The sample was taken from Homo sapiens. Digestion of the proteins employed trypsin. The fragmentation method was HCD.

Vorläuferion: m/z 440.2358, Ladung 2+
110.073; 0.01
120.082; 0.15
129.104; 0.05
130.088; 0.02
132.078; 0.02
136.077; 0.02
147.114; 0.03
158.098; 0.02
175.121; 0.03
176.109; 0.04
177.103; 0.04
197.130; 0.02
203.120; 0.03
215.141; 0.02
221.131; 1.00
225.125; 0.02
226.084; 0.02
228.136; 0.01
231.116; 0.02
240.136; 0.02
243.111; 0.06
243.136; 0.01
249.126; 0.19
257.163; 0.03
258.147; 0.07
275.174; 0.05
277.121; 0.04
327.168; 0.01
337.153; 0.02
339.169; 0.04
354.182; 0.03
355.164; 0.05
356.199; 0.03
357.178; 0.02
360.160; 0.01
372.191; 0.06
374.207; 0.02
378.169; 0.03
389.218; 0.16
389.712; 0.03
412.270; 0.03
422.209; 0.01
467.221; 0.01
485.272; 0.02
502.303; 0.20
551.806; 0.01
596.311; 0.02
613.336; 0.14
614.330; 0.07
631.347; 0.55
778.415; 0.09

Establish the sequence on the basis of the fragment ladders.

The neutral mass calculated from the precursor m/z 440.2358 and charge 2+ is 878.457 Da.

Take water plus a proton (19.018) as the start and read the y series from the C-terminus:
y1 147.114: +128.096 = K
y2 275.174: +128.060 = Q
y3 389.218: +114.044 = N
y4 502.303: +113.085 = L/I
y5 631.347: +129.044 = E
y6 778.415: +147.068 = F
End of the y ladder to MH+: 101.05 = T

b ladder, starting at 1.007 for a proton, read from the N-terminus:
b2 249.126: +248.119 = a gap, perhaps F + T
b3 378.169: +129.043 = E

The spectrum matches TFEINQK, whose calculated mass is 878.450 Da. Note that the steps do not separate L from I.

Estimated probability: 0.99
Annotated peaks:
mz,ion
221.131,a2
631.347,y5
502.303,y4
249.126,b2
389.218,y3
120.082,immonium F
613.336,y5-H2O
778.415,y6
258.147,y2-NH3
372.191,y3-NH3
243.111,int NQ
275.174,y2
129.104,y1-H2O
277.121,int FE
339.169,int EIN-H2O
356.199,int INQ
389.712,y6^2+
378.169,b3
147.114,y1
257.163,y2-H2O
215.141,int EI-CO
357.178,int EIN
485.272,y4-NH3
130.088,y1-NH3
225.125,int EI-H2O
231.116,b2-H2O
243.136,int EI
228.136,int IN
360.160,b3-H2O